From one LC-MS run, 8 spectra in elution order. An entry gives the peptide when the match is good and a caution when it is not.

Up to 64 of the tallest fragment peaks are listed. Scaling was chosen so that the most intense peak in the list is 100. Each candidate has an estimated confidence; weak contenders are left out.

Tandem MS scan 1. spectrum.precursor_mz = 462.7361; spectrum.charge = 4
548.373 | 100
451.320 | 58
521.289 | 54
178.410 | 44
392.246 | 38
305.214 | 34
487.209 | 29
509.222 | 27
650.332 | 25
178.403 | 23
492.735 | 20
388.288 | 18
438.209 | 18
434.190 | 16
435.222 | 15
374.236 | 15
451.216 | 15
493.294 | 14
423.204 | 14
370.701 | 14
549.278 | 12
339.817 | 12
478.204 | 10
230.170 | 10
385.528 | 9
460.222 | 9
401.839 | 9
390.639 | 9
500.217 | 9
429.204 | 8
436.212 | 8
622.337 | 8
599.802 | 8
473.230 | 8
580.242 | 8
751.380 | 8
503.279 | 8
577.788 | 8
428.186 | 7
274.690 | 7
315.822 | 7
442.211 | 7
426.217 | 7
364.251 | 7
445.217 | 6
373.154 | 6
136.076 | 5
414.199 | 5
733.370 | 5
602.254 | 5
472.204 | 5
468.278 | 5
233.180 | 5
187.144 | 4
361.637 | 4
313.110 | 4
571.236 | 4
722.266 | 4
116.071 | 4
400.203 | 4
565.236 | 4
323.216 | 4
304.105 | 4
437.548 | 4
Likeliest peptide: [+304.2071]-SEETLDEGPPK[+304.2071] + a calcium ion in place of two protons (+37.947 Da) (site open)
Confidence in the match: 90%
Ion assignments:
548.373 | 100 y(2)
451.320 | 58 y(1)
521.289 | 54 b(2)
178.410 | 44 ?
392.246 | 38 b(1)
305.214 | 34 whole tag
487.209 | 29 ?
509.222 | 27 ?
650.332 | 25 b(3)
178.403 | 23 ?
492.735 | 20 y(6)^2
388.288 | 18 ?
438.209 | 18 ?
434.190 | 16 ?
435.222 | 15 y(5)^2
374.236 | 15 ?
451.216 | 15 ?
493.294 | 14 a(2)
423.204 | 14 ?
370.701 | 14 ?
549.278 | 12 y(7)^2
339.817 | 12 ?
478.204 | 10 ?
230.170 | 10 ?
385.528 | 9 ?
460.222 | 9 ?
401.839 | 9 ?
390.639 | 9 ?
500.217 | 9 ?
429.204 | 8 ?
436.212 | 8 ?
622.337 | 8 a(3)
599.802 | 8 y(8)^2
473.230 | 8 ?
580.242 | 8 ?
751.380 | 8 b(4)
503.279 | 8 b(2)-H2O
577.788 | 8 ?
428.186 | 7 ?
274.690 | 7 y(2)^2
315.822 | 7 ?
442.211 | 7 ?
426.217 | 7 y(5)-H2O^2
364.251 | 7 a(1)
445.217 | 6 ?
373.154 | 6 ?
136.076 | 5 ?
414.199 | 5 ?
733.370 | 5 b(4)-H2O
602.254 | 5 ?
472.204 | 5 ?
468.278 | 5 ?
233.180 | 5 ?
187.144 | 4 ?
361.637 | 4 ?
313.110 | 4 ?
571.236 | 4 ?
722.266 | 4 ?
116.071 | 4 ?
400.203 | 4 ?
565.236 | 4 ?
323.216 | 4 y(3)^2
304.105 | 4 ?
437.548 | 4 ?

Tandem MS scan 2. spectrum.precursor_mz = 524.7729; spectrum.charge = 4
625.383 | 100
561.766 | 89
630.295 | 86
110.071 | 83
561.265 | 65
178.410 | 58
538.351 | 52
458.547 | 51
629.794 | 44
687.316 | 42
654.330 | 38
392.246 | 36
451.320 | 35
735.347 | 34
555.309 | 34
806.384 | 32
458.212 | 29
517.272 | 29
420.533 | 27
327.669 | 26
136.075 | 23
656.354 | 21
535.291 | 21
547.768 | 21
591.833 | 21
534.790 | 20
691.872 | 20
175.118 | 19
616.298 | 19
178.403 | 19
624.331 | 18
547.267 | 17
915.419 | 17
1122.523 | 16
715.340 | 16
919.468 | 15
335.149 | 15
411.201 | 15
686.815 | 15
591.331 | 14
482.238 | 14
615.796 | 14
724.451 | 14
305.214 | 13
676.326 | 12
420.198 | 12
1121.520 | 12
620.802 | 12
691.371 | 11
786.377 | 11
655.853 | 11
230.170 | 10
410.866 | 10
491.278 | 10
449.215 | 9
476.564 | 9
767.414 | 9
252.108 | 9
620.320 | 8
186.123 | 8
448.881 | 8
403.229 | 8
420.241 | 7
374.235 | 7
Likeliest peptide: no peptide assigned

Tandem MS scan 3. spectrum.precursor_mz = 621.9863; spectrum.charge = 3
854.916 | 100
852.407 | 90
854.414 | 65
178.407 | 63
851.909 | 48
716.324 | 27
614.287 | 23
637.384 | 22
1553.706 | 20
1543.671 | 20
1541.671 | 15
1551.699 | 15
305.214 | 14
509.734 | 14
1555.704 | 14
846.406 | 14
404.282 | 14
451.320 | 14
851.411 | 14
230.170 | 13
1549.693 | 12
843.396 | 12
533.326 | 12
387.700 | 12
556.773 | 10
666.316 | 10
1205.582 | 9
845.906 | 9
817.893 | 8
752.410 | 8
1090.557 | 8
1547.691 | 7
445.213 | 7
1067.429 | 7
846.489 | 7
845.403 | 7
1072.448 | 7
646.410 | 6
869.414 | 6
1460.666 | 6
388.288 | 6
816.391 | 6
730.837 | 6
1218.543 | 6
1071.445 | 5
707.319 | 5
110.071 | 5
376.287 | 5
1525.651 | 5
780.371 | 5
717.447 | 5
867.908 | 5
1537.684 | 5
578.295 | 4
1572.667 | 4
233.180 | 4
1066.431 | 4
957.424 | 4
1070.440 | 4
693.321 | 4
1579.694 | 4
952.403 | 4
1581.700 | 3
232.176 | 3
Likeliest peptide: [+304.2071]-VELAEEDDGEK[+304.2071] with a sodium ion in place of a proton (+21.982 Da); the site is not settled
Confidence in the match: 90%
Ion assignments:
854.916 | 100 ?
852.407 | 90 ?
854.414 | 65 ?
178.407 | 63 ?
851.909 | 48 ?
716.324 | 27 ?
614.287 | 23 ?
637.384 | 22 y(3)
1553.706 | 20 ?
1543.671 | 20 ?
1541.671 | 15 ?
1551.699 | 15 ?
305.214 | 14 whole tag
509.734 | 14 y(6)^2
1555.704 | 14 ?
846.406 | 14 ?
404.282 | 14 b(1)
451.320 | 14 y(1)
851.411 | 14 ?
230.170 | 13 ?
1549.693 | 12 ?
843.396 | 12 ?
533.326 | 12 b(2)
387.700 | 12 y(4)^2
556.773 | 10 ?
666.316 | 10 y(9)^2
1205.582 | 9 ?
845.906 | 9 ?
817.893 | 8 ?
752.410 | 8 ?
1090.557 | 8 b(7)
1547.691 | 7 ?
445.213 | 7 y(5)^2
1067.429 | 7 ?
846.489 | 7 b(5)
845.403 | 7 ?
1072.448 | 7 ?
646.410 | 6 b(3)
869.414 | 6 ?
1460.666 | 6 y(10)
388.288 | 6 ?
816.391 | 6 ?
730.837 | 6 y(10)^2
1218.543 | 6 y(8)
1071.445 | 5 ?
707.319 | 5 ?
110.071 | 5 ?
376.287 | 5 a(1)
1525.651 | 5 ?
780.371 | 5 ?
717.447 | 5 b(4)
867.908 | 5 ?
1537.684 | 5 ?
578.295 | 4 ?
1572.667 | 4 ?
233.180 | 4 ?
1066.431 | 4 ?
957.424 | 4 ?
1070.440 | 4 ?
693.321 | 4 ?
1579.694 | 4 ?
952.403 | 4 ?
1581.700 | 3 ?
232.176 | 3 ?

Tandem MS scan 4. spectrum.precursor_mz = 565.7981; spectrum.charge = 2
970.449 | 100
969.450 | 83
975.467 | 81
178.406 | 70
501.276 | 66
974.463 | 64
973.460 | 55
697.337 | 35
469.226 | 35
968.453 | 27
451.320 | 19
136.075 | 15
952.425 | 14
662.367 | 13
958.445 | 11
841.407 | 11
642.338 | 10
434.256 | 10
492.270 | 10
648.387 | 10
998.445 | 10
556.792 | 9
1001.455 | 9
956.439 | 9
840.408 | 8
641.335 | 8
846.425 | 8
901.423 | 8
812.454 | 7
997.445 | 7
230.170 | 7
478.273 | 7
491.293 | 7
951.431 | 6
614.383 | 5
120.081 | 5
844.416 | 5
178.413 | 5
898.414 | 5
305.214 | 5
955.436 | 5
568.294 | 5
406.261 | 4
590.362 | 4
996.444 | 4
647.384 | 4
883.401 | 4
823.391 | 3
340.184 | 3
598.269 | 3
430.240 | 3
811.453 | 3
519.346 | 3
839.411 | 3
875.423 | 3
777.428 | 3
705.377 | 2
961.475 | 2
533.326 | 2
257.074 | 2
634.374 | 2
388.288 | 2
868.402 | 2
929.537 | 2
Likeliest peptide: unknown

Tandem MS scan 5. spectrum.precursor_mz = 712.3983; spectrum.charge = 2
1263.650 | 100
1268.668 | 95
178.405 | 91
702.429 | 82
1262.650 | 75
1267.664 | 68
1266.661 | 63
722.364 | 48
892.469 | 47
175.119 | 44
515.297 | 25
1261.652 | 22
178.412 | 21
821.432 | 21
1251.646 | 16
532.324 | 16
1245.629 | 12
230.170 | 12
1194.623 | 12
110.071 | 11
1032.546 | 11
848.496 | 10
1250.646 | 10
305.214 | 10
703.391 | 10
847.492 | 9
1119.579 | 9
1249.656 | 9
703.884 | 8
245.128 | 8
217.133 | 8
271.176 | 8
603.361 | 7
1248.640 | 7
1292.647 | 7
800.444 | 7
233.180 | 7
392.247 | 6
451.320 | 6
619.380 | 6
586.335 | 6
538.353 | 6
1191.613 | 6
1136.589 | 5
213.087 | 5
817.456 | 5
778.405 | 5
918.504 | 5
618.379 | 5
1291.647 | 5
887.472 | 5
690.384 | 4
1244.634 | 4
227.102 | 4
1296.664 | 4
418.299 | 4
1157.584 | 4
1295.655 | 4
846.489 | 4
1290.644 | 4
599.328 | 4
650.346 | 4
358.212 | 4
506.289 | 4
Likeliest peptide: [+304.2071]-SNTDVAPFLR
Confidence in the match: 99%
Ion assignments:
1263.650 | 100 ?
1268.668 | 95 ?
178.405 | 91 ?
702.429 | 82 y(6)
1262.650 | 75 ?
1267.664 | 68 ?
1266.661 | 63 ?
722.364 | 48 b(4)
892.469 | 47 b(6)
175.119 | 44 y(1)
515.297 | 25 y(4)-NH3
1261.652 | 22 ?
178.412 | 21 ?
821.432 | 21 b(5)
1251.646 | 16 ?
532.324 | 16 y(4)
1245.629 | 12 ?
230.170 | 12 ?
1194.623 | 12 ?
110.071 | 11 ?
1032.546 | 11 y(9)
848.496 | 10 ?
1250.646 | 10 ?
305.214 | 10 whole tag
703.391 | 10 parent-H2O^2
847.492 | 9 ?
1119.579 | 9 ?
1249.656 | 9 ?
703.884 | 8 parent-NH3^2
245.128 | 8 ?
217.133 | 8 ?
271.176 | 8 y(2)-NH3
603.361 | 7 y(5)
1248.640 | 7 ?
1292.647 | 7 ?
800.444 | 7 ?
233.180 | 7 ?
392.247 | 6 b(1)
451.320 | 6 ?
619.380 | 6 ?
586.335 | 6 y(5)-NH3
538.353 | 6 ?
1191.613 | 6 ?
1136.589 | 5 b(8)
213.087 | 5 ?
817.456 | 5 y(7)
778.405 | 5 ?
918.504 | 5 y(8)
618.379 | 5 ?
1291.647 | 5 ?
887.472 | 5 ?
690.384 | 4 ?
1244.634 | 4 ?
227.102 | 4 ?
1296.664 | 4 ?
418.299 | 4 ?
1157.584 | 4 ?
1295.655 | 4 ?
846.489 | 4 ?
1290.644 | 4 ?
599.328 | 4 ?
650.346 | 4 ?
358.212 | 4 internal-PFL
506.289 | 4 b(2)

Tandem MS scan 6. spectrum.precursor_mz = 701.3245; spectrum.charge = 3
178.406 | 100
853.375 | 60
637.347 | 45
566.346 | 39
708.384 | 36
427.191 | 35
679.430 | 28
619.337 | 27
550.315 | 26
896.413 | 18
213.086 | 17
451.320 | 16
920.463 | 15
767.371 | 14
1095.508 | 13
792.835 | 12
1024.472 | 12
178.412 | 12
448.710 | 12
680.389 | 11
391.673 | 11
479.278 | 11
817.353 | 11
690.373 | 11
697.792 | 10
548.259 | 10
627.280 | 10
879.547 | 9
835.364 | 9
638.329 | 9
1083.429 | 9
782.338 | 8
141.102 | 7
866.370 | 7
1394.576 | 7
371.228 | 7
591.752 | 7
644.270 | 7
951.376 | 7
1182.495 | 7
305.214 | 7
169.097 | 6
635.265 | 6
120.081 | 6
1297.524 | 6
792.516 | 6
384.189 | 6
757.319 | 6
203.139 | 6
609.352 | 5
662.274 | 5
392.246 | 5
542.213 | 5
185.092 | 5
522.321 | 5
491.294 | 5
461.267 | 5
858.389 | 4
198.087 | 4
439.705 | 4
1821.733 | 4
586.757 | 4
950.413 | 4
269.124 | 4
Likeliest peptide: [+304.2071]-SSASAPDVDDPEAFPALA and a calcium ion in place of two protons (+37.947 Da), position not fixed by the fragments
Confidence in the match: 90%
Ion assignments:
178.406 | 100 ?
853.375 | 60 y(8)
637.347 | 45 b(4)
566.346 | 39 ?
708.384 | 36 b(5)
427.191 | 35 ?
679.430 | 28 ?
619.337 | 27 b(4)-H2O
550.315 | 26 b(3)
896.413 | 18 ?
213.086 | 17 ?
451.320 | 16 ?
920.463 | 15 b(7)
767.371 | 14 ?
1095.508 | 13 ?
792.835 | 12 ?
1024.472 | 12 ?
178.412 | 12 ?
448.710 | 12 ?
680.389 | 11 a(5)
391.673 | 11 ?
479.278 | 11 b(2)
817.353 | 11 ?
690.373 | 11 b(5)-H2O
697.792 | 10 ?
548.259 | 10 ?
627.280 | 10 ?
879.547 | 9 ?
835.364 | 9 y(8)-H2O
638.329 | 9 ?
1083.429 | 9 y(10)
782.338 | 8 ?
141.102 | 7 ?
866.370 | 7 ?
1394.576 | 7 y(13)
371.228 | 7 y(4)
591.752 | 7 ?
644.270 | 7 ?
951.376 | 7 ?
1182.495 | 7 y(11)
305.214 | 7 whole tag
169.097 | 6 ?
635.265 | 6 ?
120.081 | 6 F immonium
1297.524 | 6 y(12)
792.516 | 6 ?
384.189 | 6 ?
757.319 | 6 ?
203.139 | 6 y(2)
609.352 | 5 a(4)
662.274 | 5 ?
392.246 | 5 b(1)
542.213 | 5 internal-PDVDD
185.092 | 5 ?
522.321 | 5 a(3)
491.294 | 5 ?
461.267 | 5 b(2)-H2O
858.389 | 4 ?
198.087 | 4 ?
439.705 | 4 ?
1821.733 | 4 ?
586.757 | 4 ?
950.413 | 4 ?
269.124 | 4 ?

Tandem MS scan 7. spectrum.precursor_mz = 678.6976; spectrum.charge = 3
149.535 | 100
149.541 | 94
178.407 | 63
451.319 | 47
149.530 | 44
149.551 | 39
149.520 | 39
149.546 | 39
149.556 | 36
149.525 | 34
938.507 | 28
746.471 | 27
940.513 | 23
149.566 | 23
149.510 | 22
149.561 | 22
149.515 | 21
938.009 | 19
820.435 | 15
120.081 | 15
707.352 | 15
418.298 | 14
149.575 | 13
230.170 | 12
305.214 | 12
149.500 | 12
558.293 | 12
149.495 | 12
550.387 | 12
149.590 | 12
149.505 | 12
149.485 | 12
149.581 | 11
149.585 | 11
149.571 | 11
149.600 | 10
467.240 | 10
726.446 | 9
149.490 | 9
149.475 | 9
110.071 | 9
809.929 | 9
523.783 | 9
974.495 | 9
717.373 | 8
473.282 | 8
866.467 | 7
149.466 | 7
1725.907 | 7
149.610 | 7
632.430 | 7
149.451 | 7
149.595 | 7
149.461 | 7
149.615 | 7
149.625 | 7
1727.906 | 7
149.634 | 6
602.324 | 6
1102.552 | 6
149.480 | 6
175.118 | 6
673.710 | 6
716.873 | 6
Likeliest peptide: [+304.2071]-ETN[+0.9840]GLLQEELEGLQR
Confidence in the match: 30%
Next best: anything else [70%]
Ion assignments:
149.535 | 100 ?
149.541 | 94 ?
178.407 | 63 ?
451.319 | 47 ?
149.530 | 44 ?
149.551 | 39 ?
149.520 | 39 ?
149.546 | 39 ?
149.556 | 36 ?
149.525 | 34 ?
938.507 | 28 ?
746.471 | 27 ?
940.513 | 23 ?
149.566 | 23 ?
149.510 | 22 ?
149.561 | 22 ?
149.515 | 21 ?
938.009 | 19 ?
820.435 | 15 b(5)
120.081 | 15 ?
707.352 | 15 b(4)
418.298 | 14 ?
149.575 | 13 ?
230.170 | 12 ?
305.214 | 12 whole tag
149.500 | 12 ?
558.293 | 12 ?
149.495 | 12 ?
550.387 | 12 ?
149.590 | 12 ?
149.505 | 12 ?
149.485 | 12 ?
149.581 | 11 ?
149.585 | 11 ?
149.571 | 11 ?
149.600 | 10 ?
467.240 | 10 ?
726.446 | 9 ?
149.490 | 9 ?
149.475 | 9 ?
110.071 | 9 ?
809.929 | 9 ?
523.783 | 9 ?
974.495 | 9 ?
717.373 | 8 ?
473.282 | 8 y(4)
866.467 | 7 ?
149.466 | 7 ?
1725.907 | 7 ?
149.610 | 7 ?
632.430 | 7 ?
149.451 | 7 ?
149.595 | 7 ?
149.461 | 7 ?
149.615 | 7 ?
149.625 | 7 ?
1727.906 | 7 ?
149.634 | 6 ?
602.324 | 6 y(5)
1102.552 | 6 ?
149.480 | 6 ?
175.118 | 6 y(1)
673.710 | 6 ?
716.873 | 6 ?

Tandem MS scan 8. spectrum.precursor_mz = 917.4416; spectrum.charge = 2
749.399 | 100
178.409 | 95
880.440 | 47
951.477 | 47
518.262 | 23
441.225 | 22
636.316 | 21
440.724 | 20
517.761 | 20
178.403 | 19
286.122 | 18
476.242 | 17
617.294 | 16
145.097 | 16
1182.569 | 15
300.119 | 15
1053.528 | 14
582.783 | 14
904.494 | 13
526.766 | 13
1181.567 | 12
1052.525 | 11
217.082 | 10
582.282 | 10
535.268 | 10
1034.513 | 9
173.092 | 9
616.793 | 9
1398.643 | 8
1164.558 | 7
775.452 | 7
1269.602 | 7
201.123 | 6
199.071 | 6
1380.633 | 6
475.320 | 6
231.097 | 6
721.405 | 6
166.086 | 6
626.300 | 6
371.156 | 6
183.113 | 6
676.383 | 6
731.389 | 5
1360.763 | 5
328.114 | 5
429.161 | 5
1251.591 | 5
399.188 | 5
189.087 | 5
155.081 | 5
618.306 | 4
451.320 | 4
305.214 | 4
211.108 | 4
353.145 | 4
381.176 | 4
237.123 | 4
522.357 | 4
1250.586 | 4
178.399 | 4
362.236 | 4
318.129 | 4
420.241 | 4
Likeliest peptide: [+304.2071]-DDTIMATESEVTAF
Confidence in the match: 99%
Ion assignments:
749.399 | 100 b(4)
178.409 | 95 ?
880.440 | 47 b(5)
951.477 | 47 b(6)
518.262 | 23 ?
441.225 | 22 ?
636.316 | 21 b(3)
440.724 | 20 ?
517.761 | 20 ?
178.403 | 19 ?
286.122 | 18 ?
476.242 | 17 ?
617.294 | 16 ?
145.097 | 16 ?
1182.569 | 15 b(8)+i
300.119 | 15 internal-TES-H2O
1053.528 | 14 ?
582.783 | 14 ?
904.494 | 13 ?
526.766 | 13 ?
1181.567 | 12 b(8)
1052.525 | 11 b(7)
217.082 | 10 ?
582.282 | 10 ?
535.268 | 10 b(2)
1034.513 | 9 b(7)-H2O
173.092 | 9 ?
616.793 | 9 ?
1398.643 | 8 ?
1164.558 | 7 ?
775.452 | 7 ?
1269.602 | 7 ?
201.123 | 6 ?
199.071 | 6 ?
1380.633 | 6 ?
475.320 | 6 ?
231.097 | 6 ?
721.405 | 6 a(4)
166.086 | 6 y(1)
626.300 | 6 ?
371.156 | 6 ?
183.113 | 6 ?
676.383 | 6 ?
731.389 | 5 b(4)-H2O
1360.763 | 5 ?
328.114 | 5 ?
429.161 | 5 ?
1251.591 | 5 b(9)-H2O+i
399.188 | 5 ?
189.087 | 5 ?
155.081 | 5 ?
618.306 | 4 b(3)-H2O
451.320 | 4 ?
305.214 | 4 whole tag
211.108 | 4 ?
353.145 | 4 ?
381.176 | 4 ?
237.123 | 4 y(2)
522.357 | 4 ?
1250.586 | 4 b(9)-H2O
178.399 | 4 ?
362.236 | 4 ?
318.129 | 4 internal-TES
420.241 | 4 b(1)

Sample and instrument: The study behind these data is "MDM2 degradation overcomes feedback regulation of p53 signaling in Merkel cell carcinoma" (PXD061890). The analysed material came from Homo sapiens. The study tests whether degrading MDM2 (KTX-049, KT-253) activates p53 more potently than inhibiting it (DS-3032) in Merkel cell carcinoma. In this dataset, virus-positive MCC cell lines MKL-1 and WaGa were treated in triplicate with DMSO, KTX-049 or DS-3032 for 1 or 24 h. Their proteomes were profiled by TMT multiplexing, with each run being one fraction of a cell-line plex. Enzymatic digestion was performed using trypsin. The spectra come from Orbitrap Fusion Lumos, and fragmentation was by HCD.